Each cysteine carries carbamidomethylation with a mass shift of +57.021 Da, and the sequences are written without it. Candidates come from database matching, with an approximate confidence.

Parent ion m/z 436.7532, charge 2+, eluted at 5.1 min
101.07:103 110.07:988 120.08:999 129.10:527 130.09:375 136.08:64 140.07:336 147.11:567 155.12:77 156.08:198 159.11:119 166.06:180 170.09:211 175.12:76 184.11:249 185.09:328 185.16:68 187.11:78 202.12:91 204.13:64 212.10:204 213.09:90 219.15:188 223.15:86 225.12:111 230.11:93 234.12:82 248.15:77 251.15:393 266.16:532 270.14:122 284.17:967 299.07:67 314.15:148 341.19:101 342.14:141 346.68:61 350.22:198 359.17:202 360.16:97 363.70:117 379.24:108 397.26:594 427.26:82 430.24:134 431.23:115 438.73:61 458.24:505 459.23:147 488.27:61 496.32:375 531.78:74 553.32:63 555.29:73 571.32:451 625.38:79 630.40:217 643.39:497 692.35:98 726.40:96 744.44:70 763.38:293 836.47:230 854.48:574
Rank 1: QTFVIHK
Probability: 0.99
Mods: none
Molecular formula: C41H65N11O10
Precursor mass error: +0.3 ppm
Residues the ladder does not order: none
Fragment assignments: 147.11 -> y1, 284.17 -> y2, 397.26 -> y3, 496.32 -> y4, 643.39 -> y5, 744.44 -> y6, 230.11 -> b2, 363.70 -> b6^2+, 129.10 -> y1-18, 130.09 -> y1-17, 266.16 -> y2-18, 379.24 -> y3-18, 212.10 -> b2-18, 213.09 -> b2-17, 359.17 -> b3-18, 360.16 -> b3-17, 458.24 -> b4-18, 459.23 -> b4-17, 571.32 -> b5-18, 101.07 -> a1, 202.12 -> a2, 223.15 -> internal-IH-28, 251.15 -> internal-IH, 350.22 -> internal-VIH, 110.07 -> imm. H, 120.08 -> imm. F

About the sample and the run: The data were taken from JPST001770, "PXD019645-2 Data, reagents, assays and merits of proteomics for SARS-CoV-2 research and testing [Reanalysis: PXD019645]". The proteins had been digested by trypsin. Acquisition instrument: Orbitrap Fusion Lumos.